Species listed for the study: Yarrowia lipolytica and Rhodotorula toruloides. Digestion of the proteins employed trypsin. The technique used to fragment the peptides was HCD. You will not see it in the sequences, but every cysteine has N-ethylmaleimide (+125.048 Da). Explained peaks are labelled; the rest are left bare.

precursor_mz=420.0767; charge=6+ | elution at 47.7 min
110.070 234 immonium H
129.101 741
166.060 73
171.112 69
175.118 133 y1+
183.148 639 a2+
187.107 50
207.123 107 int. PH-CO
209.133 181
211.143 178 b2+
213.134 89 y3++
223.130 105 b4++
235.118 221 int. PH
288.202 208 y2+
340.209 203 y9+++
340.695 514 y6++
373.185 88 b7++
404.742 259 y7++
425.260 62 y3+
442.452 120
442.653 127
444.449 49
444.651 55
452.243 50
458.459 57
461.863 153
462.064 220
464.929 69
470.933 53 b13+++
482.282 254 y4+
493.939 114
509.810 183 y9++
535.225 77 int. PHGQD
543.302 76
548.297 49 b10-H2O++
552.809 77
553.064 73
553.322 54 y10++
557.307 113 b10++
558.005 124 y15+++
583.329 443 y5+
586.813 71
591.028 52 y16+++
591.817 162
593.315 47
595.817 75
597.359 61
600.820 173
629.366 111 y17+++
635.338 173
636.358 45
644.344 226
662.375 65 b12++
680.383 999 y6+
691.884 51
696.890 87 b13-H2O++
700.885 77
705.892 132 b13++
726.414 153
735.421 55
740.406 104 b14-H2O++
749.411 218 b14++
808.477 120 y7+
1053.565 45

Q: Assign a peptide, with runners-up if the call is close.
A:
1. PLPHGQDVIRPLSSPIKPTGHIR | 0.99

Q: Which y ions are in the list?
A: y1, y2, y3, y4, y5, y6, y7, y9, y10, y15, y16 and y17.